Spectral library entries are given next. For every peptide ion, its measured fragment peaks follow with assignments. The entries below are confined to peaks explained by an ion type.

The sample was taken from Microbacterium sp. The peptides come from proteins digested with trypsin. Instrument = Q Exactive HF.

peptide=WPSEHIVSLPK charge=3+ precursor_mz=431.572
110.072 33 imm H
129.102 28 y1-H2O
130.086 5 y1-NH3
147.113 17 y1
159.092 100 imm W
226.156 17 y2-H2O
244.166 86 y2
444.284 6 y4
451.192 5 int. PSEH
543.351 17 y5
656.434 6 y6
Assignment confidence: 0.99

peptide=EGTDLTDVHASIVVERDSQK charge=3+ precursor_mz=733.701
169.060 33 b2-H2O
187.071 22 b2
199.072 7 int. TD-H2O
201.124 10 int. SI
209.103 25 int. HA
217.083 22 int. TD
237.133 10 int. VH
270.109 41 b3-H2O
308.173 8 int. VHA
330.166 11 int. TDL
352.162 6 int. DVH
362.203 37 y3
385.135 100 b4-H2O
403.143 9 b4
453.205 9 int. TDVH
498.216 9 b5-H2O
599.269 8 b6-H2O
762.373 8 y6
842.435 9 y15 2+
861.443 35 y7
960.506 46 y8
1073.590 8 y9
1160.633 50 y10
1231.650 41 y11
1368.719 9 y12
Assignment confidence: 0.99

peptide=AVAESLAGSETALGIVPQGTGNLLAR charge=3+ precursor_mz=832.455
171.113 9 b2
175.119 5 y1
198.123 3 int. PQ-CO
201.087 4 int. AE
226.118 10 int. PQ
242.150 5 b3
246.156 4 y2
283.140 2 int. PQG
288.119 2 int. AES
325.187 2 int. VPQ
343.199 2 a4
359.241 3 y3
371.193 3 b4
513.789 6 y10 2+
553.298 3 b6-H2O
571.306 4 b6
642.349 3 b7
643.392 4 y6
744.442 3 y7
801.458 18 y8
912.491 2 y9-NH3
929.518 7 y9
998.478 3 b11-H2O
1008.552 3 y10-H2O
1009.551 5 y10-NH3
1016.491 2 b11
1026.570 100 y10
1069.516 5 b12-H2O
1087.526 5 b12
1125.636 9 y11
1239.630 4 b14-H2O
1257.636 5 b14
1295.746 5 y13
Assignment confidence: 0.99

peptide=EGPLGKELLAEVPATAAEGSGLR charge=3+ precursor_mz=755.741
169.097 25 int. PA
175.119 9 y1
185.128 10 int. LA
186.123 18 int. GK
201.087 7 int. AE
266.114 6 b3-H2O
489.281 8 y5
618.320 6 y6
689.355 18 y7
760.391 7 y8
861.442 21 y9
932.487 7 y10
937.541 5 b9
1008.570 5 b10
1011.509 6 y11-H2O
1029.532 100 y11
1137.610 18 b11
1236.689 8 b12
Assignment confidence: 0.99